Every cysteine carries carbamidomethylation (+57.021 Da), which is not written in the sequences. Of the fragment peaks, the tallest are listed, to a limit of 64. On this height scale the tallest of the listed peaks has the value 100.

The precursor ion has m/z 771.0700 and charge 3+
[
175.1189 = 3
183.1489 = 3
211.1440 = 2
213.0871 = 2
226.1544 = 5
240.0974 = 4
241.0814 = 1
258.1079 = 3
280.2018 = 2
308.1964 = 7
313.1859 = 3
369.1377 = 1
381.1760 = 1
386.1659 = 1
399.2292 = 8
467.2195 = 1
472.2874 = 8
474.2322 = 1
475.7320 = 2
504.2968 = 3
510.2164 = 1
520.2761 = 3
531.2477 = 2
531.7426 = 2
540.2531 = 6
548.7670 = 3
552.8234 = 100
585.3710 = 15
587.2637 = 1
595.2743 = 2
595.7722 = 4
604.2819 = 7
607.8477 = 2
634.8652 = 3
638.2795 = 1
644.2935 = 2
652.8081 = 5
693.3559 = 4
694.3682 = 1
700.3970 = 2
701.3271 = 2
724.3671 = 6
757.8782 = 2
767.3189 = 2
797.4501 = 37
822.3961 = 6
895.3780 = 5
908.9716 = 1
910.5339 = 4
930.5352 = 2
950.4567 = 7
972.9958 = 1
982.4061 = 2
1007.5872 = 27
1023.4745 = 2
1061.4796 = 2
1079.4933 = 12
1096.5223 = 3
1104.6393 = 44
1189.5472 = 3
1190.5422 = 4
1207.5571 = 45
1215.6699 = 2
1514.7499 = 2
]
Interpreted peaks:
y1 +R	175.1189
y4 +PSL	472.2874
y5 +L	585.3710
y6 +D	700.3970
y7 +P	797.4501
y7++	399.2292
y8 +L	910.5339
y9 +P	1007.5872
y9++	504.2968
y10 +P	1104.6393
y10++	552.8234
b2 +KP	226.1544
b3 +S	313.1859
b7	693.3559
b8 +E	822.3961
b9 +Q	950.4567
b9++	475.7320
b10 +E	1079.4933
b10++	540.2531
b11 +Q	1207.5571
b11++	604.2819
b12++ +P	652.8081
b14 +PL	1514.7499
b14++	757.8782
y11-NH3	1215.6699
y11-H2O++	607.8477
b9-NH3++	467.2195
b10-H2O	1061.4796
b10-H2O++	531.2477
b10-NH3++	531.7426
b11-H2O	1189.5472
b11-H2O++	595.2743
b11-NH3++	595.7722
b12-NH3++	644.2935
internal-PL-CO	183.1489
internal-PL	211.1440
internal-PD	213.0871
internal-EQ-H2O	240.0974
internal-EQ	258.1079
internal-PPL	308.1964
internal-PPGE	381.1760
internal-QEQ	386.1659
internal-PPGEE	510.2164
internal-PPLPD	520.2761
internal-PPGEEQ	638.2795
b11-H2O isotope	1190.5422
Rank 1: KPSPPGEEQEQPPLPDLPSLR
Confidence in the match: 99%
Alternatives: none found
PTMs: none
Molecular formula: C102H163N27O34
Bonds covered: 14 of 20
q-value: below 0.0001
Order not shown by the fragments: K1-P2, P4-E7, P18-L20

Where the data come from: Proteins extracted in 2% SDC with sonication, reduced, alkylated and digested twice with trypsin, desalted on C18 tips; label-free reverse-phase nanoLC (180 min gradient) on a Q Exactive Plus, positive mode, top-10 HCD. The sample: organism: Synechococcus; treatment: uninfected. Proteins were subjected to digestion with trypsin. Precursors were fragmented using HCD.